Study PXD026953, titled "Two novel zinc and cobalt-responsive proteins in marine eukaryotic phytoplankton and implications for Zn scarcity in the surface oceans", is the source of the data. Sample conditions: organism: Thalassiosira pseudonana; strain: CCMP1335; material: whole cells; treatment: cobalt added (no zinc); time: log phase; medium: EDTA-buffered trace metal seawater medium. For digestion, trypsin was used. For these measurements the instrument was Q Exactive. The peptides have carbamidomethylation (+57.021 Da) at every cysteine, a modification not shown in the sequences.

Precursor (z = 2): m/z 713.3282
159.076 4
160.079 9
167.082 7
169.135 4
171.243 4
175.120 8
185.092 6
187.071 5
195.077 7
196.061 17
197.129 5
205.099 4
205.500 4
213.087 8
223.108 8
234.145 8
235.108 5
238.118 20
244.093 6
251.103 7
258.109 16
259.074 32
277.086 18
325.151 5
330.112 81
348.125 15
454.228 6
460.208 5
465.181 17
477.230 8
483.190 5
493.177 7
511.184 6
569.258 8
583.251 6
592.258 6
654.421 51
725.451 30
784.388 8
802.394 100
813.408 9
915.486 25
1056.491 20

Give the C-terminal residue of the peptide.
K, that is, lysine.

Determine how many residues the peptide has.
Residue count: 12.

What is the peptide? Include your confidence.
{"EM[+15.9949]AYIPLDQDSK": "99%"}

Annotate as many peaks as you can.
213.09 = b2-CH4SO | 234.15 = y2 | 235.11 = internal-AY | 244.09 = internal-DQ | 259.07 = b2-H2O | 277.09 = b2 | 330.11 = b3-H2O | 348.13 = b3 | 454.23 = internal-PLDQ | 460.21 = y4-NH3 | 477.23 = y4 | 483.19 = a4 | 493.18 = b4-H2O | 511.18 = b4 | 569.26 = internal-PLDQD | 592.26 = y5 | 784.39 = y7-H2O | 802.39 = y7 | 915.49 = y8

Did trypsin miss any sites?
No, none.

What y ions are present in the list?
y2, y4, y5, y7 and y8.